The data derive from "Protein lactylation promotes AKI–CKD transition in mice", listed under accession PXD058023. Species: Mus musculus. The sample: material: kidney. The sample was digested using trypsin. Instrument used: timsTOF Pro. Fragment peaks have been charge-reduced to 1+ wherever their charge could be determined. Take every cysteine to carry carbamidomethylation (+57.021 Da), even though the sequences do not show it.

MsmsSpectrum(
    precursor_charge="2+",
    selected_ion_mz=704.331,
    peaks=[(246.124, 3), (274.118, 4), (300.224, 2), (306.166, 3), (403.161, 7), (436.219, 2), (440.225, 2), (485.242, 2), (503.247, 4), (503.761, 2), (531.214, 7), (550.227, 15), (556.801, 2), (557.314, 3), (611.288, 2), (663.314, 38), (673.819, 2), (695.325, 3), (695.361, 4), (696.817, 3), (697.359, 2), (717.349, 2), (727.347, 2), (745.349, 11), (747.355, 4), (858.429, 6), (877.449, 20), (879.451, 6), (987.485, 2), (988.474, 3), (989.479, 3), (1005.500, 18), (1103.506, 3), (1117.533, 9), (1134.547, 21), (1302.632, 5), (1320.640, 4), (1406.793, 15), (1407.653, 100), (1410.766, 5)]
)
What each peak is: y2 306.166 | y4 550.227 | y5 663.314 | y6 877.449 | y7 1005.500 | y7^2+ 503.247 | y8 1134.547 | y9 1320.640 | b2 274.118 | b3 403.161 | b4 531.214 | b5 745.349 | b6 858.429 | b7 987.485 | y7-NH3 988.474 | y8-NH3 1117.533 | y9-H2O 1302.632 | b5-H2O 727.347 | b7-H2O^2+ 485.242 | a2 246.124 | prec-H2O^2+ 695.325 | prec 1407.653 | y7-NH3 iso1 989.479
Likeliest peptide: SWEQK[+86.0368]LEDMR (confidence 90%)
Elemental formula: C60H94N16O21S; Theoretical neutral mass: 1406.6500 Da; Intensity explained: 83%; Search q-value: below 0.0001; Protein match: Hsp90 co-chaperone Cdc37 (Cdc37, Q61081); Taxon: Mus musculus; Neutral mass: 1406.647 Da